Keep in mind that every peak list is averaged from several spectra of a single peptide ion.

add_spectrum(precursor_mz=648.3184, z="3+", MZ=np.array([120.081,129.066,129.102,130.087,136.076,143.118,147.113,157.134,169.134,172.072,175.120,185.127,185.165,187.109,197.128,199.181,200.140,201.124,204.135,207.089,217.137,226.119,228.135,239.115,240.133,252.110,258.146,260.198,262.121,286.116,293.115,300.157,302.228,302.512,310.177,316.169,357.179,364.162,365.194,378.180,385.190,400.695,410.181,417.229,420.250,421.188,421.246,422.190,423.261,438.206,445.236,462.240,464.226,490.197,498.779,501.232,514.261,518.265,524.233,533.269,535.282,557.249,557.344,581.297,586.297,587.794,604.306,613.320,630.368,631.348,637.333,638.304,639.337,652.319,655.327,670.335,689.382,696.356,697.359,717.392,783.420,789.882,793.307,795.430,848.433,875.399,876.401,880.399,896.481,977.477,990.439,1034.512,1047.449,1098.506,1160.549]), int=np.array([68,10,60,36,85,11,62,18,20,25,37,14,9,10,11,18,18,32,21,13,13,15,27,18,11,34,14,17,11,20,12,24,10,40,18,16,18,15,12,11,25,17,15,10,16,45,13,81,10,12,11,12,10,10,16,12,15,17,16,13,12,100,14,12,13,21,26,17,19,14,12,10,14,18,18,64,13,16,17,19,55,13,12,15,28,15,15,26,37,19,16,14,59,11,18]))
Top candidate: HTGNFLLIGN(deam)GYHNEQK, very strong, 99%
Share of listed intensity explained: 41%
Stretches of unproven order: H1-T2, G3-N4, G11-Y12, N14-Q16
Peaks accounted for: 120.081 immonium F, 129.102 y1-H2O, 130.087 y1-NH3, 136.076 immonium Y, 147.113 y1, 239.115 b2, 258.146 y2-NH3, 400.695 y6-H2O++, 410.181 b4, 438.206 y7++, 501.232 y4-NH3, 518.265 y4, 524.233 y9++, 557.249 b5, 637.333 y11++, 638.304 y5-NH3, 652.319 b6-H2O, 655.327 y5, 670.335 b6, 783.420 b7, 875.399 y7, 876.401 y7 iso1, 896.481 b8, 990.439 y8, 1047.449 y9, 1160.549 y10

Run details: The sample derives from Escherichia coli. The experiment used HCD for fragmentation.